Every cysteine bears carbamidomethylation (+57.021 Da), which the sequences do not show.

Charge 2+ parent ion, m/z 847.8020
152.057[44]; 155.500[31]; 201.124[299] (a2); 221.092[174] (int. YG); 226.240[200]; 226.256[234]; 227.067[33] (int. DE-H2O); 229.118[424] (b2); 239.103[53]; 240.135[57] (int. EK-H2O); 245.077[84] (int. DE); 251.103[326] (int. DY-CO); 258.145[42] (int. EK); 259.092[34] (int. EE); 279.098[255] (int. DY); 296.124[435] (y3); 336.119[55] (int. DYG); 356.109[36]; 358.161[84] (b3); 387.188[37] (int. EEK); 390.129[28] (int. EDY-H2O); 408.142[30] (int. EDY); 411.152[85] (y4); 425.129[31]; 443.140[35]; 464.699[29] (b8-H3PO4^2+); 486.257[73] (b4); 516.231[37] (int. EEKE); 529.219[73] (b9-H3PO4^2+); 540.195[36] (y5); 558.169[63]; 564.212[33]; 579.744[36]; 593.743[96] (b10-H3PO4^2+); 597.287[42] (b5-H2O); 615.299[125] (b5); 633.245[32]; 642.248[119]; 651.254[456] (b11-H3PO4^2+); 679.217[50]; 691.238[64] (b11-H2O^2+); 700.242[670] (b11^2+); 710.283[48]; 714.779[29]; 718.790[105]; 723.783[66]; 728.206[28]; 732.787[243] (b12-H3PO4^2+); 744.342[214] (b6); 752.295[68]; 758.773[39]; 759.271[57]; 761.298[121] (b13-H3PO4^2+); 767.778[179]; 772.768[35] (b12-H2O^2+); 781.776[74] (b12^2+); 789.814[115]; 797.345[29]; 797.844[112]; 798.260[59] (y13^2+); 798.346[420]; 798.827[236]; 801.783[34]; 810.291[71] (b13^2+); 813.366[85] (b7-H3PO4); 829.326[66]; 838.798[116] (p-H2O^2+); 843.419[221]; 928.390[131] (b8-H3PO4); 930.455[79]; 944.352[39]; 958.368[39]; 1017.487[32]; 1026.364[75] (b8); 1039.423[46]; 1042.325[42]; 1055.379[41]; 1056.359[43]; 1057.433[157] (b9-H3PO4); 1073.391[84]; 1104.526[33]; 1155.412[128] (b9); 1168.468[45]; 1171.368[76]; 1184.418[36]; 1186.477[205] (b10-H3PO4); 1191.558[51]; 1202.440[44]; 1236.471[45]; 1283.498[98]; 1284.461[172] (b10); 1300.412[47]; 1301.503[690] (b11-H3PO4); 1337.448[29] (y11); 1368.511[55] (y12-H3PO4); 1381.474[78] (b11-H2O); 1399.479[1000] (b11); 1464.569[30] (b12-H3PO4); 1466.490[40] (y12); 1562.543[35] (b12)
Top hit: VEEKEES[+79.9663]DEEDYGG
Match confidence: near certain, 99%
Molecular formula: C65H96N15O36P
Calculated mass: 1693.5880 Da
Mass error: +0.9 ppm
Intensity explained: 68%
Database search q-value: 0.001
Neutral mass: 1693.589 Da

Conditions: Sample from Arabidopsis thaliana. The protein sample was treated with trypsin for digestion. Setup: Q Exactive, HCD.